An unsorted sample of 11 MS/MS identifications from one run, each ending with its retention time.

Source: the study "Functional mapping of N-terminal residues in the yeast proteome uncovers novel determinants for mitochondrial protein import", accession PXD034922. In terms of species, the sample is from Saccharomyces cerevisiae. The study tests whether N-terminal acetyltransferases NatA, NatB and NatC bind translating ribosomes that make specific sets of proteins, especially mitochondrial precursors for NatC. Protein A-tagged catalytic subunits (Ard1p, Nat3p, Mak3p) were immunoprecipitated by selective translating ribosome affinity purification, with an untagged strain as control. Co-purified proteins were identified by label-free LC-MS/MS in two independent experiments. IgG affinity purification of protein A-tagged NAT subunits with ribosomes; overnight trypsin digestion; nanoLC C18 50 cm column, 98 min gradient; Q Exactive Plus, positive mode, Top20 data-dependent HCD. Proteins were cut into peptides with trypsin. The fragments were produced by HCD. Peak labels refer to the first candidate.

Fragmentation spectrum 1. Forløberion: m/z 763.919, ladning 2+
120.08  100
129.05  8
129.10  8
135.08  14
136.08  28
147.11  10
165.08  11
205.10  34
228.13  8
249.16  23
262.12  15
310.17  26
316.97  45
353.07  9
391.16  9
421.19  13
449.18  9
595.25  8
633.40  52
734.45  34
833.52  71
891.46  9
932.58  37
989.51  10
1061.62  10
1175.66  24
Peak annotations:
120.08,imm. F
129.10,y1-18
136.08,imm. Y
147.11,y1
205.10,b2
262.12,int FN
310.17,y2
449.18,b4-17
595.25,b5
633.40,y5
734.45,y6
833.52,y7
932.58,y8
1061.62,y9
1175.66,y10
Likeliest peptide: FGFNEVVTPLIYK, probability 99%
Elution time: 69.0 minutes

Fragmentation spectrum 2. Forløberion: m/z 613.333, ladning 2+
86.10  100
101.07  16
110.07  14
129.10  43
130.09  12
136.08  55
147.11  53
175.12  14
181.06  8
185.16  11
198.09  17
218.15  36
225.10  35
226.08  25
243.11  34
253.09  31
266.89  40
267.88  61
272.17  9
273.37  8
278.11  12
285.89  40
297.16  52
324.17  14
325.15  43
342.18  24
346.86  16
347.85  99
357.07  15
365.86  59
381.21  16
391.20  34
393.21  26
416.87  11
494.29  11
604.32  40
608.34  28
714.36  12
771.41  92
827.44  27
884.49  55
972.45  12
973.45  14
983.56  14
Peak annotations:
86.10,imm. L/I
101.07,a1
129.10,y1-18
130.09,y1-17
136.08,imm. Y
147.11,y1
218.15,y2
225.10,b2-18
226.08,b2-17
243.11,b2
278.11,int YN
324.17,b3-18
325.15,b3-17
342.18,b3
381.21,y3
391.20,int IYN
494.29,y4
604.32,precursor-18(2+)
608.34,y5
714.36,b6-18
771.41,y6
827.44,b7-18
884.49,y7
983.56,y8
Likeliest peptide: QNVIYNIYAK, probability 99%
Elution time: 42.9 minutes

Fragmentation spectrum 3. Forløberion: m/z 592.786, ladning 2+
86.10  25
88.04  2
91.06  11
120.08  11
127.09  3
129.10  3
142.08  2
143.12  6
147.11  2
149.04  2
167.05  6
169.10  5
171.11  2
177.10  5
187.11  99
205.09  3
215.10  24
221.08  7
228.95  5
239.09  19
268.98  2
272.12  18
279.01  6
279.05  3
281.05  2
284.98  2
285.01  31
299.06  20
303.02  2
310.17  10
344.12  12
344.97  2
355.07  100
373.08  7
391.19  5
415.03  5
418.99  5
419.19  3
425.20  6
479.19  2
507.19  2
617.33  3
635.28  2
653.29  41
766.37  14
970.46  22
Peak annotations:
86.10,imm. L/I
88.04,a1
120.08,imm. F
129.10,y1-18
147.11,y1
177.10,int GF-28
187.11,a2
205.09,int GF
215.10,b2
272.12,b3
310.17,y2
344.12,int PMD
391.19,a4
419.19,b4
425.20,y3
507.19,int PMDY
635.28,y5-18
653.29,y5
766.37,y6
970.46,y8
Likeliest peptide: DVGFLPMDYK, probability 99%
Elution time: 63.0 minutes

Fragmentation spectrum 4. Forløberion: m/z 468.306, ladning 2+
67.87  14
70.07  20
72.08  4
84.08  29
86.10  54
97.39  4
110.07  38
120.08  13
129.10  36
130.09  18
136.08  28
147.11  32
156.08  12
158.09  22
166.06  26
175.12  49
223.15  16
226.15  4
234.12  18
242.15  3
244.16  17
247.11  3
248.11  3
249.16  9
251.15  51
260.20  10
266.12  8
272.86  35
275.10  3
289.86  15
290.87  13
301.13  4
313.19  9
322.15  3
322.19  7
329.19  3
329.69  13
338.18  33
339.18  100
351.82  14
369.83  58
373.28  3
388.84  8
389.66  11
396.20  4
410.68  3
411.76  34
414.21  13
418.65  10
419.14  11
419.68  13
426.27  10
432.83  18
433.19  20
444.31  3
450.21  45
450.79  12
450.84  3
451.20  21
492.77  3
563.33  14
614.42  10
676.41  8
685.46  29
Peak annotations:
72.08,imm. V
84.08,imm. K-17
86.10,imm. L/I
110.07,imm. H
129.10,y1-18
130.09,y1-17
147.11,y1
223.15,a2
242.15,int AAV
251.15,b2
260.20,y2
313.19,int AAVA
322.19,b3
373.28,y3
411.76,y8(2+)
444.31,y4
563.33,b6
614.42,y6
676.41,b7
685.46,y7
Likeliest peptide: LHAAVALIK, probability 99%
Elution time: 26.9 minutes

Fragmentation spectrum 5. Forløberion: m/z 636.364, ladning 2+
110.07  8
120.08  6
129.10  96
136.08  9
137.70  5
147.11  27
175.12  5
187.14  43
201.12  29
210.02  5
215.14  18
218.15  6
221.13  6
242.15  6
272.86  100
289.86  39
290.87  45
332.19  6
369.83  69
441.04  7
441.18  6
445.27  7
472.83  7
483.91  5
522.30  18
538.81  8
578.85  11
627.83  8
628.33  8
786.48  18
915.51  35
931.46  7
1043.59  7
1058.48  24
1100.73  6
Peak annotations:
129.10,y1-18
147.11,y1
201.12,a2
218.15,y2
332.19,y3
445.27,y4
522.30,y9(2+)
578.85,y10(2+)
786.48,y7
915.51,y8
Likeliest peptide: DLKEDIILNAK, probability 99%
Elution time: 44.6 minutes

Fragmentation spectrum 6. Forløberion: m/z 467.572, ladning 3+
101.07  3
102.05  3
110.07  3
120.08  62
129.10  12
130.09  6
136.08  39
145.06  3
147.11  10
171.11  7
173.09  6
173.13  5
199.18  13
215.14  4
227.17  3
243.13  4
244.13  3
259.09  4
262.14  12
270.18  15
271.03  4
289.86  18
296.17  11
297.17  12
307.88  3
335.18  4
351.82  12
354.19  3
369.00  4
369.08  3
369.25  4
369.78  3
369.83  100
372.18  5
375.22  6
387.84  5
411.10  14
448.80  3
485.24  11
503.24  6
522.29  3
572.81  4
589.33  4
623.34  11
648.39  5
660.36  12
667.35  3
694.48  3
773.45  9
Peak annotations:
101.07,imm. Q
120.08,imm. F
129.10,y1-18
130.09,y1-17
147.11,y1
173.09,b3(2+)
244.13,b2
262.14,y2
375.22,y3
485.24,b5-18
503.24,b5
522.29,y4
623.34,y5
Likeliest peptide: KDTASFQTFLDK, probability 99%
Elution time: 42.0 minutes

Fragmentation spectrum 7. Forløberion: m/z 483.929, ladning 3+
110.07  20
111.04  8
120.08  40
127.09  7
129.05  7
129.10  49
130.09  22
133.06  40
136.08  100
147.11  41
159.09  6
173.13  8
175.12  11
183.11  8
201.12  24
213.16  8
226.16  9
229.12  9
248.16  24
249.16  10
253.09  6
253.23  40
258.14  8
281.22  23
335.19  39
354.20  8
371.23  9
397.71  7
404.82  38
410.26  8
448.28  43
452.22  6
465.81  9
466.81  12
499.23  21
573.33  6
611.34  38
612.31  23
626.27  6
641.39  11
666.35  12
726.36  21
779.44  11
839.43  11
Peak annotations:
110.07,imm. H
120.08,imm. F
129.10,y1-18
130.09,y1-17
136.08,imm. Y
147.11,y1
173.13,int LS-28
183.11,int LS-18
201.12,int LS
229.12,int DI
248.16,y2
253.09,int HD
335.19,y3
354.20,y6-17(2+)
448.28,y4
499.23,b4
611.34,y5
612.31,b5
726.36,b6
839.43,b7
Likeliest peptide: FVHDINLYLSTK, probability 99%
Elution time: 46.7 minutes

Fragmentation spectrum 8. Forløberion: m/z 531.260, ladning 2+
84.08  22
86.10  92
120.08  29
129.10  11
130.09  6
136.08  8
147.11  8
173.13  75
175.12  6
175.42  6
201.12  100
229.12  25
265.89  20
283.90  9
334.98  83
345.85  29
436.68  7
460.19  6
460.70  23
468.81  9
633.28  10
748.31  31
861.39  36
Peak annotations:
86.10,imm. L/I
173.13,a2
175.12,y1
201.12,b2
229.12,int LD
633.28,y5
748.31,y6
861.39,y7
Likeliest peptide: SLLDAEEER, probability 99%
Elution time: 34.3 minutes

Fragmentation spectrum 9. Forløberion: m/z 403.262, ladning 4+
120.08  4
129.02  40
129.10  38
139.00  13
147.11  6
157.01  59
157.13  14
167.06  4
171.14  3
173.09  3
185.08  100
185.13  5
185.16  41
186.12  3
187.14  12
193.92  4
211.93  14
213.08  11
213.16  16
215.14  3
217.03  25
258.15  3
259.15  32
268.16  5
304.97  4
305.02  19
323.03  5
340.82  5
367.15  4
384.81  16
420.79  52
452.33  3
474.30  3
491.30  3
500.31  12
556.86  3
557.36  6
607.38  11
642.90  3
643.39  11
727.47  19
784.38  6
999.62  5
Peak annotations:
129.10,y1-18
147.11,y1
185.16,a2
213.16,b2
258.15,y2-18
491.30,y9-18(2+)
500.31,y9(2+)
556.86,y10(2+)
607.38,y11(2+)
642.90,y12(2+)
727.47,y6
999.62,y9
Likeliest peptide: IVLATLSGKPIKIEK, probability 99%
Elution time: 38.9 minutes

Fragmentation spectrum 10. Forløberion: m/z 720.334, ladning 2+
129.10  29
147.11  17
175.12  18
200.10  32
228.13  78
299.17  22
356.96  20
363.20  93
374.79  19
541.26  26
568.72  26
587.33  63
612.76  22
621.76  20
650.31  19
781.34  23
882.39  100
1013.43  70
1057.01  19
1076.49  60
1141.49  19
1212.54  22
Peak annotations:
175.12,y1
200.10,int AQ
228.13,b2
299.17,b3
650.31,y6
781.34,y7
882.39,y8
1013.43,y9
1141.49,y10
1212.54,y11
Likeliest peptide: LNAQMTMSDSVSR, probability 99%
Elution time: 34.4 minutes

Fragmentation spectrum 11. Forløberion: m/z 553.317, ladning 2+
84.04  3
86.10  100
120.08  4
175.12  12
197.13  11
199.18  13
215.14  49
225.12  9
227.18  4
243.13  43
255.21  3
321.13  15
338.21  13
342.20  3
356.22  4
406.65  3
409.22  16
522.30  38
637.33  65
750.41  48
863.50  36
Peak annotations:
84.04,imm. E-18
86.10,imm. L/I
120.08,imm. F
175.12,y1
199.18,int LL-28
215.14,a2
225.12,b2-18
227.18,int LL
243.13,b2
338.21,b3-18
342.20,int LLD
356.22,b3
409.22,y3
522.30,y4
637.33,y5
750.41,y6
863.50,y7
Likeliest peptide: ELLLDISFR, probability 99%
Elution time: 68.6 minutes